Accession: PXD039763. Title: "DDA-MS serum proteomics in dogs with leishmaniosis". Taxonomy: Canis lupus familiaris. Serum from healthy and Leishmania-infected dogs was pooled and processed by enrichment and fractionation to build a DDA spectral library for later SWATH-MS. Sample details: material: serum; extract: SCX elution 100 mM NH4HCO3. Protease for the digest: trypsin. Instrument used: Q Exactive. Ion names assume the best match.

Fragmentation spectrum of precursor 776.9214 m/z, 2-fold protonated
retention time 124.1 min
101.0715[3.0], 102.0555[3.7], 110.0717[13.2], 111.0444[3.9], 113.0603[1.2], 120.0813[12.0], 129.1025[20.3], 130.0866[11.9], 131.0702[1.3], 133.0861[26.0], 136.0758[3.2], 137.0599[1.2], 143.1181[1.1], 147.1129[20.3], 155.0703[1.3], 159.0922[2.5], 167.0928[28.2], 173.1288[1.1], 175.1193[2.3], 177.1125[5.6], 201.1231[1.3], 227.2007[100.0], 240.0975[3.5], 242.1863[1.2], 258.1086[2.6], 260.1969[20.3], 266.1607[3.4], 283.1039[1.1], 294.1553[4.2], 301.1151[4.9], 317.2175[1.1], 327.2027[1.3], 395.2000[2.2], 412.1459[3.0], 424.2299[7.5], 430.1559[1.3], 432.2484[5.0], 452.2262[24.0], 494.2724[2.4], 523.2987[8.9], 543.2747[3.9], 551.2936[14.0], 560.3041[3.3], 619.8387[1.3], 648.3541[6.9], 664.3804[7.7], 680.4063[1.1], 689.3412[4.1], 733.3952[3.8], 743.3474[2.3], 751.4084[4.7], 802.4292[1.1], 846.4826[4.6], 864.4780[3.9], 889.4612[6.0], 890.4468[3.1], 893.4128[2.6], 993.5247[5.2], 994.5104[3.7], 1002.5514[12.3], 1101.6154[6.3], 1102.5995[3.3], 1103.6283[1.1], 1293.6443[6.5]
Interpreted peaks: 101.0715: immonium Q, 102.0555: immonium E, 110.0717: immonium H, 129.1025: y1-H2O, 130.0866: y1-NH3, 147.1129: y1, 242.1863: y2-H2O, 260.1969: y2, 301.1151: internal QGD, 424.2299: a4, 430.1559: internal EQGD, 432.2484: y4, 452.2262: b4, 523.2987: a5, 543.2747: y5-NH3, 551.2936: b5, 560.3041: y5, 619.8387: y11^2+, 664.3804: b6, 689.3412: y6, 733.3952: b7-H2O, 751.4084: b7, 802.4292: y7, 846.4826: b8-H2O, 889.4612: y8, 993.5247: b9, 1002.5514: y9, 1101.6154: y10, 1293.6443: b12
Likeliest peptide: [Carbamidomethyl]-SGIHVLSIEQGDLK [0.40]; else SGIH[Carbamidomethyl]VLSIEQGDLK [0.30]
Localization is not certain.
Precursor neutral mass: 1551.828 Da